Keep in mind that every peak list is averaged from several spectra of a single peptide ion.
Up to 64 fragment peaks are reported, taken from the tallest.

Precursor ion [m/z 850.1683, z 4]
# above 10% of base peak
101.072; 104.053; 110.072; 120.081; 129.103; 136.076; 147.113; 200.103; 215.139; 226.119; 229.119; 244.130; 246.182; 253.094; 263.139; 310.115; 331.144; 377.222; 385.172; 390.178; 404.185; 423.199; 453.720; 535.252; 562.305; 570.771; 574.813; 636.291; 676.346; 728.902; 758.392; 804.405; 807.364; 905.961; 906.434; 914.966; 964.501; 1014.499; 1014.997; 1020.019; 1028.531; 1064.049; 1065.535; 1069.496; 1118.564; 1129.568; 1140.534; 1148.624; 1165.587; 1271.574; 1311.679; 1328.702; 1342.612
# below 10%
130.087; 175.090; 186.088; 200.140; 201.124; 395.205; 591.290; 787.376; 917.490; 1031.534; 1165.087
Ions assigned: 147.11: y1, 246.18: y2, 377.22: y3, 562.31: y5, 676.35: y6, 804.41: y7, 917.49: y8, 1031.53: y9, 1118.56: y10, 1328.70: y12, 728.90: y13^2+, 914.97: y17^2+, 964.50: y18^2+, 1028.53: y19^2+, 1064.05: y20^2+, 1129.57: y21^2+, 1165.09: y22^2+, 253.09: b2, 310.12: b3, 423.20: b4, 591.29: b6, 807.36: b8, 404.19: b8^2+, 906.43: b9, 453.72: b9^2+, 1069.50: b10, 535.25: b10^2+, 1140.53: b11, 570.77: b11^2+, 1271.57: b12, 636.29: b12^2+, 1342.61: b13, 129.10: y1-H2O, 130.09: y1-NH3, 787.38: y7-NH3, 1014.50: y9-NH3, 1311.68: y12-NH3, 905.96: y17-H2O^2+, 1020.02: y19-NH3^2+, 395.21: a4, 186.09: internal-GQ, 200.10: internal-AQ, 201.12: internal-LS, 229.12: internal-VE, 244.13: internal-DK, 263.14: internal-VY, 331.14: internal-MAQ, 385.17: internal-PATD, 101.07: immonium Q, 104.05: immonium M, 110.07: immonium H, 136.08: immonium Y, 1165.59: y22^2+ 13C
Candidates, best first:
* DHGLPATDVYAMAQVEGADKPLSNLQNGQMVK | 0.99
PTMs: none
Elemental formula: C145H233N41O49S2
Bonds covered: 23 of 31

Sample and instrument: Sample: Escherichia coli. Fragmentation mode: HCD.